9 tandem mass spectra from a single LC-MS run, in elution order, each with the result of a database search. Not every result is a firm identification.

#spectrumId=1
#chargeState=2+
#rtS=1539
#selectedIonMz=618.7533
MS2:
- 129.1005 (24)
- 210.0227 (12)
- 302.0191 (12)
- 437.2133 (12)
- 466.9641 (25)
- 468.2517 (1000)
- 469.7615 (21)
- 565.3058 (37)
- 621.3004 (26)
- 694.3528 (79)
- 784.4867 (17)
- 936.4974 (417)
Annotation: nothing assigned
Peptide candidates: unidentified

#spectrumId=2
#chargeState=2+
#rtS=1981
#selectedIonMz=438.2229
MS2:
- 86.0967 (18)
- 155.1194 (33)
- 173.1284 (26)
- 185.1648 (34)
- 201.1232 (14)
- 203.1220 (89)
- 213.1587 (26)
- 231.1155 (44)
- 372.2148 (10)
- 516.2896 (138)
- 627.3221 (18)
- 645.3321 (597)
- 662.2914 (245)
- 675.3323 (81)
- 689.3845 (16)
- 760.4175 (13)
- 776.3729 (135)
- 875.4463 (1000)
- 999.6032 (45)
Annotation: immonium L/I at 86.0967; a2 at 203.1220; b2 at 231.1155; y5 at 516.2896; y6-18 at 627.3221; y6 at 645.3321; y7 at 776.3729; precursor at 875.4463
Peptide candidates:
- VMEGNLGR, 90%
Precursor mass error: -2.1 ppm
Backbone bonds with an ion: 3 of 7
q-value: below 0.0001
Order taken from the database: G4-R8

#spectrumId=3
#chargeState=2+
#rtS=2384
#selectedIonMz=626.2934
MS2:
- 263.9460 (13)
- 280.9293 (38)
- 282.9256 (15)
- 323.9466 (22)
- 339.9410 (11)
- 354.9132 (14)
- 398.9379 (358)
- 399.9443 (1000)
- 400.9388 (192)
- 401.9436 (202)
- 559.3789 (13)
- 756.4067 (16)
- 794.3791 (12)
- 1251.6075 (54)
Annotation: y7 at 794.3791
Peptide candidates:
- SAGELYNASSPR, 60%

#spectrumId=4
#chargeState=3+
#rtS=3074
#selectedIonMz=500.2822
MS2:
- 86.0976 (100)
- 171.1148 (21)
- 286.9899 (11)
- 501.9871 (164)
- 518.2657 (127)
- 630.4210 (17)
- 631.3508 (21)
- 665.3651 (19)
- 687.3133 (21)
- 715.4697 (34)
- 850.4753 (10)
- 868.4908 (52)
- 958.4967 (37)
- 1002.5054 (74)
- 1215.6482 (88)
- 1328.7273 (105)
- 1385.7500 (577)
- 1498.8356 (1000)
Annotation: immonium L/I at 86.0976; b2 at 171.1148; y5 at 518.2657; y6 at 631.3508; b8-18 at 850.4753; b8 at 868.4908; y9 at 958.4967; y11 at 1215.6482; y12 at 1328.7273; y13 at 1385.7500; precursor at 1498.8356
Peptide candidates:
- LGITRPETLGQASR, 90%
Precursor mass error: -1.0 ppm
Backbone bonds with an ion: 6 of 13
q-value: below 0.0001
Order taken from the database: T4-R5, P6-T8, G10-R14

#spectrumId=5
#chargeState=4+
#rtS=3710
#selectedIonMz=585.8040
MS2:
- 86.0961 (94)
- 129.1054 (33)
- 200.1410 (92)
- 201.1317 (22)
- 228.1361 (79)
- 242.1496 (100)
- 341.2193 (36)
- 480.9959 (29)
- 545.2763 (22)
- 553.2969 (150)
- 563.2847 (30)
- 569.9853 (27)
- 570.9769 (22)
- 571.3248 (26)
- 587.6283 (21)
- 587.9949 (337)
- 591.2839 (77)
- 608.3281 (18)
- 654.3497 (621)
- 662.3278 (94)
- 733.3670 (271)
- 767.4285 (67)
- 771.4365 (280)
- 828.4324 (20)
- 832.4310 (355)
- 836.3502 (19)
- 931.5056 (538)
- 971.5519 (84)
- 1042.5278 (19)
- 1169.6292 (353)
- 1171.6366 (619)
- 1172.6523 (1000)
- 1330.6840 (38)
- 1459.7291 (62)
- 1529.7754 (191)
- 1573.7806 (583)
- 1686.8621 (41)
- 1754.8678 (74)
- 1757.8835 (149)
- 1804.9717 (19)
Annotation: immonium L/I at 86.0961; y5 at 553.2969; y10^2 at 563.2847; b12^2 at 608.3281; y6 at 654.3497; y7 at 767.4285; b13 at 1330.6840; b14 at 1459.7291; b15 at 1573.7806; b16 at 1686.8621
Peptide candidates:
- VNGERPVHGVGIDENITTASFK, 90%
Precursor mass error: -0.0 ppm
Backbone bonds with an ion: 6 of 21
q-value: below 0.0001
Order taken from the database: V1-I12, T18-K22

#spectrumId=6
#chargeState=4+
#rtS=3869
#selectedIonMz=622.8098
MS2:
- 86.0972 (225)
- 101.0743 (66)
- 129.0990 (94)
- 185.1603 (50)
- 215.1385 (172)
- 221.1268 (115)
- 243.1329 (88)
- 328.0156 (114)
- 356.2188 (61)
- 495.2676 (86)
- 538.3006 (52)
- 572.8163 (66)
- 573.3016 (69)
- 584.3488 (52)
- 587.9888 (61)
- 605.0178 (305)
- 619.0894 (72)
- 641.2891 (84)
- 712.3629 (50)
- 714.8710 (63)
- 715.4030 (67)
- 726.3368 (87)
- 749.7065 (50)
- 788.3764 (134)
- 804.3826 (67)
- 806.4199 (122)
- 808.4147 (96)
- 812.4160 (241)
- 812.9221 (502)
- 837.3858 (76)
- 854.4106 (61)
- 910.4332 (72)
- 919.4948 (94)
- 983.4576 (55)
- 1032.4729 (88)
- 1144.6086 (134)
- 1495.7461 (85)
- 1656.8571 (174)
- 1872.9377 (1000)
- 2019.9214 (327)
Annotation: nothing assigned
Peptide candidates: no confident match

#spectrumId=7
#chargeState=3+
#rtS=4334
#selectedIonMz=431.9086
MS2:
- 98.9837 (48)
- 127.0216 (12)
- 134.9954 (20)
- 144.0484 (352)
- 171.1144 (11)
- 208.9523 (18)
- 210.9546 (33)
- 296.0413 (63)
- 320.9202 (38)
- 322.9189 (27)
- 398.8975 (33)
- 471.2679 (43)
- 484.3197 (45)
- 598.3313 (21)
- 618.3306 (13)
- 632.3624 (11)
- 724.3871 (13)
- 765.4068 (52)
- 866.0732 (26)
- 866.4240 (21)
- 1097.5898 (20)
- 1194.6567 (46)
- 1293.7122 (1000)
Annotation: y4 at 471.2679; y5 at 618.3306; y6 at 765.4068; y9 at 1097.5898; y10 at 1194.6567; precursor at 1293.7122
Peptide candidates:
- VPGFKFFPAQR, 90%
Precursor mass error: +0.8 ppm
Backbone bonds with an ion: 5 of 10
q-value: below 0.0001
Order taken from the database: G3-K5, P8-R11

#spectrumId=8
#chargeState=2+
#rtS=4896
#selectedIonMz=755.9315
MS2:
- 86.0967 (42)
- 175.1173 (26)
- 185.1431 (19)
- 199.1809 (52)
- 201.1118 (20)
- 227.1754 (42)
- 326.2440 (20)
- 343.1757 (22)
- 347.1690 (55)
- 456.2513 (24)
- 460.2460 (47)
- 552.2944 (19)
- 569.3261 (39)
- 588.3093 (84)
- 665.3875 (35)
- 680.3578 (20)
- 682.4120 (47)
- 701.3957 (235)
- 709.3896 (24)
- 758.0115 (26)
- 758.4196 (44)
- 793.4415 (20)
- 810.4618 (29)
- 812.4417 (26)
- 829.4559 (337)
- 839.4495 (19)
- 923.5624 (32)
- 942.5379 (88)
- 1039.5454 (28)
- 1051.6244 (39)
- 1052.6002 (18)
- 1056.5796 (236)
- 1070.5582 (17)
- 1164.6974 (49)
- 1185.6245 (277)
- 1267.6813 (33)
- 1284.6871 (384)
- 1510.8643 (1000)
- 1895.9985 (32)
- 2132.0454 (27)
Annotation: immonium L/I at 86.0967; y1 at 175.1173; a2 at 199.1809; b2 at 227.1754; b3 at 326.2440; y3 at 347.1690; y4 at 460.2460; b5-17 at 552.2944; b5 at 569.3261; y5 at 588.3093; b6-17 at 665.3875; b6 at 682.4120; y6 at 701.3957; b7-17 at 793.4415; b7 at 810.4618; y7 at 829.4559; b8 at 923.5624; y8 at 942.5379; y9-17 at 1039.5454; b9 at 1051.6244; y9 at 1056.5796; b10 at 1164.6974; y10 at 1185.6245; y11-17 at 1267.6813; y11 at 1284.6871; precursor at 1510.8643
Peptide candidates:
- LIVENLQLQIGDR, 99%
Precursor mass error: -2.0 ppm
Backbone bonds with an ion: 10 of 12
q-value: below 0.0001
Order taken from the database: G11-D12

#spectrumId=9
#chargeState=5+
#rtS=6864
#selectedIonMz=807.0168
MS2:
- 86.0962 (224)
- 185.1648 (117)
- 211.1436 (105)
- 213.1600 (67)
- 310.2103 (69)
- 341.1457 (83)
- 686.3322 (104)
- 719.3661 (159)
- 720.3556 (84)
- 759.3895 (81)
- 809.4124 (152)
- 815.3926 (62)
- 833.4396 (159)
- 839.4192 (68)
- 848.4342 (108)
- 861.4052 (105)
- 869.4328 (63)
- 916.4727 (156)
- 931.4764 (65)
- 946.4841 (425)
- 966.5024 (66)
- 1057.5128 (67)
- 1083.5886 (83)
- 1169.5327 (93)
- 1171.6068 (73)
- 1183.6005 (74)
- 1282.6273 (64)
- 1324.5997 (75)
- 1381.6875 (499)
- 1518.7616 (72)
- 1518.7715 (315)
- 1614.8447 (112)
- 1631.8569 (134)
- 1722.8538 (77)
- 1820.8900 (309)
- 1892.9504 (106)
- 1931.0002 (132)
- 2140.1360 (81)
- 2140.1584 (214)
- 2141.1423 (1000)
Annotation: immonium L/I at 86.0962; a2 at 185.1648; b2 at 213.1600; internal PLV at 310.2103; internal PEN at 341.1457; y8 at 719.3661; y16^2 at 759.3895; b16^2 at 861.4052; b18^2 at 946.4841; b13 at 1381.6875; y32^2 at 1631.8569; b17 at 1820.8900; y22 at 2140.1360
Peptide candidates:
- VLNADNAAYAHQLPENVAPLVAELGAGYSHILAAATSNGK, 60%

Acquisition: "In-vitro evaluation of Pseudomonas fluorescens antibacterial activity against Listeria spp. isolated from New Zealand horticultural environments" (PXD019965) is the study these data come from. The material is from Pseudomonas fluorescens. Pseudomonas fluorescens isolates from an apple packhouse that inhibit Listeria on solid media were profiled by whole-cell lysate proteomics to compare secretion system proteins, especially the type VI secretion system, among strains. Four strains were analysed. Cultures grown 24 h in BHI broth, pelleted; whole-cell lysates urea-denatured, cysteines alkylated with iodoacetamide, trypsin digested; nanoLC-MS/MS on TripleTOF 6600 with information-dependent acquisition, ProteinPilot search against UniProt P. fluorescens. Sample details: material: cells; medium: BHI broth; time: 24 h growth; extract: whole-cell lysate, tryptic digest. Proteins were digested with trypsin. For these measurements the instrument was TripleTOF 6600.